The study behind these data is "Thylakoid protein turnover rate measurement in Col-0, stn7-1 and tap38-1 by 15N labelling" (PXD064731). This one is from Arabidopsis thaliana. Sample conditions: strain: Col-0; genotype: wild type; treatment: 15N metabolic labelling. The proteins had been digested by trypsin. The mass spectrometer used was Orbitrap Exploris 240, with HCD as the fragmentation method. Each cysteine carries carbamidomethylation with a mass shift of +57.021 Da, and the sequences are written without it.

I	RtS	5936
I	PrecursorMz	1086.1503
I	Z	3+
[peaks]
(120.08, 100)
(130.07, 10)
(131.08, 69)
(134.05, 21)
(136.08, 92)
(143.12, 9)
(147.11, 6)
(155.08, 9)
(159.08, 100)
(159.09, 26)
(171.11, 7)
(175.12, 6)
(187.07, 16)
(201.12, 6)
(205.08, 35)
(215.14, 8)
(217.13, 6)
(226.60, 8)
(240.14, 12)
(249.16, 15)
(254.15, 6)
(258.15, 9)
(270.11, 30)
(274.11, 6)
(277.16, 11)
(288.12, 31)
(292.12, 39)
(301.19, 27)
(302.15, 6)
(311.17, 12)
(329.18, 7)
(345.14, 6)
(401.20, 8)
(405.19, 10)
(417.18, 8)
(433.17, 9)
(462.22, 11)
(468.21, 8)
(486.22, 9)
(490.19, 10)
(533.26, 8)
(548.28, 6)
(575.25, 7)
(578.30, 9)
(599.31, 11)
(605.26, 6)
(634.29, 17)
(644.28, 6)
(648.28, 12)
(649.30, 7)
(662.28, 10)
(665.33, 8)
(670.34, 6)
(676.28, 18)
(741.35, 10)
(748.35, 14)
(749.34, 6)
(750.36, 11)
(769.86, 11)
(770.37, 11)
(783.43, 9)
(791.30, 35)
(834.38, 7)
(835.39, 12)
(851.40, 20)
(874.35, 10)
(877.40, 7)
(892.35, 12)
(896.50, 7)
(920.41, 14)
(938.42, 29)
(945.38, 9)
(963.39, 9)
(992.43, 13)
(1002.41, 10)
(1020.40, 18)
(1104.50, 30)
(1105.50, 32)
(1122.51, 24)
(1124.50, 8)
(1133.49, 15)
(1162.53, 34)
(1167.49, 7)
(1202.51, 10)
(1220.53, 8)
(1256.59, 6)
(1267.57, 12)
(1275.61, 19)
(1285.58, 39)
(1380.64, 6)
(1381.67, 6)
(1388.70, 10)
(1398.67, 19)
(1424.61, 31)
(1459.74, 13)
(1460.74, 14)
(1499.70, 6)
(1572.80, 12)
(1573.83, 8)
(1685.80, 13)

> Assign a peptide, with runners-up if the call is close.
YLGPFSGESPSYLTGEFPGDYGWDTAGLSAD
Reliability: 99%

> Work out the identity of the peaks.
imm F = 120.08 | int(TG-CO) = 131.08 | y1 = 134.05 | imm Y = 136.08 | int(LG-CO) = 143.12 | int(GP) = 155.08 | int(TG) = 159.08 | imm W = 159.09 | int(LG) = 171.11 | y2-H2O = 187.07 | int(LS) = 201.12 | y2 = 205.08 | int(LT) = 215.14 | int(GLS-H2O) = 240.14 | a2 = 249.16 | int(GLS) = 258.15 | int(PGD) = 270.11 | y3-H2O = 274.11 | b2 = 277.16 | int(TGE) = 288.12 | y3 = 292.12 | int(GPF) = 302.15 | int(AGLS) = 329.18 | int(DTAG) = 345.14 | int(LTGE) = 401.20 | int(FPGD) = 417.18 | int(PGDY) = 433.17 | y5 = 462.22 | int(PGDYG) = 490.19 | y6 = 533.26 | b5 = 578.30 | int(PFSGES) = 605.26 | b6 = 665.33 | int(PGDYGW) = 676.28 | y8 = 749.34 | b8 = 851.40 | b9-H2O = 920.41 | b9 = 938.42 | y10 = 992.43 | b11-H2O = 1104.50 | b11-H2O isotope = 1105.50 | b11 = 1122.51 | b12-H2O = 1267.57 | b12 = 1285.58 | b13-H2O = 1380.64 | b13 = 1398.67 | y14 = 1424.61 | b14 = 1499.70 | b16 = 1685.80

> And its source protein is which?
Chlorophyll a-b binding protein 2, chloroplastic (LHCB1.1, P0CJ48), residues 58 to 88 (not unique: other genes encoding it, 3).

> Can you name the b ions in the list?
b2, b5, b6, b8, b9, b11, b12, b13, b14 and b16.

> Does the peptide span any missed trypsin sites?
Count: 0.

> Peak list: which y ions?
y1, y2, y3, y5, y6, y8, y10 and y14.